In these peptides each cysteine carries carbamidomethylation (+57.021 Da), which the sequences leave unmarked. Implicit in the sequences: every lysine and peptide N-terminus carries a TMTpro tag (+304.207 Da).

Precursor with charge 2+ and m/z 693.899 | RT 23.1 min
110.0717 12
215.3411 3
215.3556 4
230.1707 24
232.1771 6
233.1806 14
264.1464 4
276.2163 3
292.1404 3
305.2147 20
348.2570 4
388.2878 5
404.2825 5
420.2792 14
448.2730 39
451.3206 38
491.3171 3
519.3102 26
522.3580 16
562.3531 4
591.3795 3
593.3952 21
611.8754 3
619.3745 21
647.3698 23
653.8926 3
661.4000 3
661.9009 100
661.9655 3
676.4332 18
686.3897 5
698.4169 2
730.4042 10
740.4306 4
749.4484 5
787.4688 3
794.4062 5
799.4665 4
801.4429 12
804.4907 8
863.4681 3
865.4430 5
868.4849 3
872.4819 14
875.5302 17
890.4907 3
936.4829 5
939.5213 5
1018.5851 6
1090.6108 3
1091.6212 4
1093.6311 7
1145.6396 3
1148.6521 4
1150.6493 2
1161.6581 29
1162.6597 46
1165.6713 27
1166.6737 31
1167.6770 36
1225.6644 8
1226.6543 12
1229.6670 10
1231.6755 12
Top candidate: E(+14.02)AQM(+15.99)AAK (confidence 90%)
Calculated mass: 1385.7834 Da
Share of listed intensity explained: 53%
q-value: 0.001
Protein match: Stathmin (STMN1, P16949)
Position in protein: 113-119
Residues the ladder does not order: none
What each peak is: {"661.90": "precursor-CH4SO 2+", "448.27": "b(1)", "451.32": "y(1)", "519.31": "b(2)", "647.37": "b(3)", "593.40": "y(3)", "619.37": "a(3)", "305.21": "whole tag", "676.43": "y(4)-CH4SO", "875.53": "y(6)-CH4SO", "522.36": "y(2)", "420.28": "a(1)", "872.48": "b(6)-CH4SO", "801.44": "b(5)-CH4SO", "730.40": "b(4)-CH4SO", "804.49": "y(5)-CH4SO", "939.52": "y(6)", "936.48": "b(6)", "865.44": "b(5)", "794.41": "b(4)", "740.43": "y(4)", "491.32": "a(2)", "868.48": "y(5)"}

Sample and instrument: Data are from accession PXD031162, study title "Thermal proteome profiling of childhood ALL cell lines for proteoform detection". Organism of origin: Homo sapiens. Protein digestion was performed with trypsin. Setup: Q Exactive HF, HCD.